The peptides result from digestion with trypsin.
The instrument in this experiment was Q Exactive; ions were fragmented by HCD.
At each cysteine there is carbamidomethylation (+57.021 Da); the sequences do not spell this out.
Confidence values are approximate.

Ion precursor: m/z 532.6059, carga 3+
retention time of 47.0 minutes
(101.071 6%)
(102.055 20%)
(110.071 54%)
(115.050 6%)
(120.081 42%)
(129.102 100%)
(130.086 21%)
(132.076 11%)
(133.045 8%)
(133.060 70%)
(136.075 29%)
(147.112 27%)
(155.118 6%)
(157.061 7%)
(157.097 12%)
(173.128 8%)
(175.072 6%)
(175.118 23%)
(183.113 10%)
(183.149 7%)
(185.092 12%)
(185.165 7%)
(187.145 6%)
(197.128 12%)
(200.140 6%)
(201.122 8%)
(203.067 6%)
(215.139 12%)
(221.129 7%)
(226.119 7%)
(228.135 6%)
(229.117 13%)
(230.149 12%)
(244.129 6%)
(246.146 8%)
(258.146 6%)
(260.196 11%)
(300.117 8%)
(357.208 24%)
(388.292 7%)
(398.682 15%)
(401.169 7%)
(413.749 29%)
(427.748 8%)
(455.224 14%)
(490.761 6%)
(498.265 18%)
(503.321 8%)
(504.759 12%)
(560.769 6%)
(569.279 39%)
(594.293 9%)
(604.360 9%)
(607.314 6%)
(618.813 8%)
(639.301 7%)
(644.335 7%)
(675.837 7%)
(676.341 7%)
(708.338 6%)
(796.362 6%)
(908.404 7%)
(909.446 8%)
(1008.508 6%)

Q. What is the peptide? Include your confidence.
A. TKENDAHLVEVNLN, firm, 99%

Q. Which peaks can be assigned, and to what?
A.
133.060  y1
246.146  y2
230.149  b2
796.362  b7
398.682  b7^2
909.446  b8
455.224  b8^2
1008.508  b9
504.759  b9^2
569.279  b10^2
618.813  b11^2
675.837  b12^2
115.050  y1-18
228.135  y2-18
229.117  y2-17
560.769  b10-17^2
102.055  imm(E)
110.071  imm(H)
676.341  b12^2 isotope

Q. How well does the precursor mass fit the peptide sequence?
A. The computed m/z is 532.6056; the error is therefore +0.5 ppm.

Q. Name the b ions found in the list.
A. b2, b7, b8, b9, b10, b11 and b12.

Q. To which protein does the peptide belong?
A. Tropomodulin-3 (TMOD3, Q9NYL9), residues 193 to 206.